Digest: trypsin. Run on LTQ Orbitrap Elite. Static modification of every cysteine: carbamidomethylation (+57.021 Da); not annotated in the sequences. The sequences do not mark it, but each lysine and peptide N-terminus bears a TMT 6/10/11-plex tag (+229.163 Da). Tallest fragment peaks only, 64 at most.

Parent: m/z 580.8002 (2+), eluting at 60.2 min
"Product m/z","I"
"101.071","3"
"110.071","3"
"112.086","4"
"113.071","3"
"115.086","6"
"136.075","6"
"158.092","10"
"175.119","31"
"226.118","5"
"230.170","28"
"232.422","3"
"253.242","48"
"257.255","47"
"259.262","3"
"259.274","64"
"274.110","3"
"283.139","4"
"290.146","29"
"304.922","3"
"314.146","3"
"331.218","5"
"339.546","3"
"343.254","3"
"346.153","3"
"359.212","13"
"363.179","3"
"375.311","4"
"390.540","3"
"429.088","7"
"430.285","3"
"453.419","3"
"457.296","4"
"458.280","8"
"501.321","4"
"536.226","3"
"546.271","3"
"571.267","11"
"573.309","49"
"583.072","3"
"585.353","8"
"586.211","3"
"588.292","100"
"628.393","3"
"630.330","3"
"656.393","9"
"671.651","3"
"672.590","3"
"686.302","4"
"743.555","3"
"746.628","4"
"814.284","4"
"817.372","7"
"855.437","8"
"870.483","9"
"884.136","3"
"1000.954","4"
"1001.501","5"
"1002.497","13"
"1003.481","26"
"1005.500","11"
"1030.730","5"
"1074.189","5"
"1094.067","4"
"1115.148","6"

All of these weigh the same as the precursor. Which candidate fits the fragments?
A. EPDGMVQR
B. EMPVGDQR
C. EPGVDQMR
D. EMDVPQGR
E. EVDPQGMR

E
Count the b and y ions that match: 2 for A, 2 for B, 3 for C, 2 for D and 7 for E.

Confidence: strong
Fragment annotation:
imm(Q): 101.07
imm(R-NH3): 112.09
y1-NH3: 158.09
y1: 175.12
tag ion: 230.17
int. PQG: 283.14
a1: 331.22
y3-NH3: 346.15
b1: 359.21
y3: 363.18
a2: 430.29
b2: 458.28
y5-NH3: 571.27
b3: 573.31
y5: 588.29
b6: 855.44